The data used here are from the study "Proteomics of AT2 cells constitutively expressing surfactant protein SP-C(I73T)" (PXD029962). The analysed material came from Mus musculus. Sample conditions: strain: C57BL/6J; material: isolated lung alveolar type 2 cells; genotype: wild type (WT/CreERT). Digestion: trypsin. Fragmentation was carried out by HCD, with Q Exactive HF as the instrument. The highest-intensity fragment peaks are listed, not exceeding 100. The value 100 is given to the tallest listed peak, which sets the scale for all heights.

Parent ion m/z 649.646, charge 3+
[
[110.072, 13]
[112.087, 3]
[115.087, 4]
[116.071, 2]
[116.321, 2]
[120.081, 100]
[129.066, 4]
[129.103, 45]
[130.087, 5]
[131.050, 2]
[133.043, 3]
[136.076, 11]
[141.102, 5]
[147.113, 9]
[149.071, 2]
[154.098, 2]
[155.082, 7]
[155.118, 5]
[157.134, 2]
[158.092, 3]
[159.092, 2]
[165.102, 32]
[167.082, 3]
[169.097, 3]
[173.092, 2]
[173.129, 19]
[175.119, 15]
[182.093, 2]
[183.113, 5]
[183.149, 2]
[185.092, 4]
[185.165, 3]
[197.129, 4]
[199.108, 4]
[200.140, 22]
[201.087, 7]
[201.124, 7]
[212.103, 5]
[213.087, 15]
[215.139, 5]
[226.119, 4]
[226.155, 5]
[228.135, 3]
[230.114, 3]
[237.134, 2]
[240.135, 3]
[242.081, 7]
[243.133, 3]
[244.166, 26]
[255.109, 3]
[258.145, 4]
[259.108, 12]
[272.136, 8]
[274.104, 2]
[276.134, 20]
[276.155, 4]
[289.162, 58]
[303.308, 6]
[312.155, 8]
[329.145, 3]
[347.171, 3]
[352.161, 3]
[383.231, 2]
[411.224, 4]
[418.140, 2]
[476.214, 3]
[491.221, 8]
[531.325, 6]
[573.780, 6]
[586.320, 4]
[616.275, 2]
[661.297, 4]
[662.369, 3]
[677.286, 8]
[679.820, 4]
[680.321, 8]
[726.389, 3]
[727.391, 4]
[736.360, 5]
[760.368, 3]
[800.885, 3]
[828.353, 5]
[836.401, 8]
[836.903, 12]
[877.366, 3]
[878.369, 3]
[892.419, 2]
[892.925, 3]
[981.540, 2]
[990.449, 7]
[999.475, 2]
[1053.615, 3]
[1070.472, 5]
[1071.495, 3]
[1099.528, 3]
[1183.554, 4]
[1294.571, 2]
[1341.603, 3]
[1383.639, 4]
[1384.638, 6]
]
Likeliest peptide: FQAEIPDRLAEGESDNR
Chance of being right: 99%
Runners-up: none
Modifications: none | Chemical formula: C81H127N25O31 | Calculated mass: 1945.9130 Da | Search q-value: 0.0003 | Source protein: Metastasis-associated protein MTA2 (Mta2, Q9R190) | Protein positions: 153-169 | Neutral mass: 1945.916 Da
Peak labels: imm(F) at 120.08; y2 at 289.16; b2 at 276.13; y1 at 175.12; y15²⁺ isotope at 836.90; b2-NH3 at 259.11; y2-NH3 at 272.14; y6 at 677.29; y15²⁺ at 836.40; y4 at 491.22; y9 at 990.45; y10²⁺ at 573.78; y13²⁺ at 736.36; int AEIP at 411.22; y12²⁺ at 679.82; b3 at 347.17; y14²⁺ at 800.89; y8 isotope at 878.37; y8 at 877.37; y1-NH3 at 158.09; b4 at 476.21; int QAE at 329.15; y12-NH3 at 1341.60; imm(R-NH3) at 112.09; int GES at 274.10